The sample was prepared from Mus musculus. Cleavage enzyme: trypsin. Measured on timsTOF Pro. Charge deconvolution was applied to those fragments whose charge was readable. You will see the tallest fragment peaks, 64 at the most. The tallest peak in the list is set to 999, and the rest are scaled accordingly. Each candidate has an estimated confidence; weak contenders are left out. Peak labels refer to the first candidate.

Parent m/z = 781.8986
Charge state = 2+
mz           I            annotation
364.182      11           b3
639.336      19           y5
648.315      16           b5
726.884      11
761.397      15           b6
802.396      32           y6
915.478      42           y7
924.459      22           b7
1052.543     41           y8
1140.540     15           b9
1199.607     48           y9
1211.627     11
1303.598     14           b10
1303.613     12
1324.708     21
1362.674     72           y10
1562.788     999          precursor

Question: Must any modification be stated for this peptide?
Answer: No, none to report.

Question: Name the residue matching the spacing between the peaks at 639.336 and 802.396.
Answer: The interval measures 163.060 and matches tyrosine (Y), residue mass 163.063.

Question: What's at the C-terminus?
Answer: The residue is lysine (K).

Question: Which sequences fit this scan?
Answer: SLYFHLYSEYIK 99%

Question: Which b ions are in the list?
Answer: b3, b5, b6, b7, b9 and b10.

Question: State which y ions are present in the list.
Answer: y5, y6, y7, y8, y9 and y10.

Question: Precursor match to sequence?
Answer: We calculate m/z 781.8981, so the error is +0.6 ppm.

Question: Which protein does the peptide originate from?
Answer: Cubilin (Cubn, Q9JLB4), residues 563 to 574.